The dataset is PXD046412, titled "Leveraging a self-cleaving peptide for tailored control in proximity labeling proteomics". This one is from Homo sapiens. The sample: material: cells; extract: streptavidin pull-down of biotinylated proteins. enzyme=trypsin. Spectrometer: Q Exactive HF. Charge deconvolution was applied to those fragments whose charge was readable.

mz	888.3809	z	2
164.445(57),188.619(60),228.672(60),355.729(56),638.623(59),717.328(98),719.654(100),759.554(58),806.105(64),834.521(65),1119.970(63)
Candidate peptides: {"NSSDQEGNNISSSSGHR": "60%"}
Precursor neutral mass: 1774.747 Da
Annotated peaks: 717.328 y7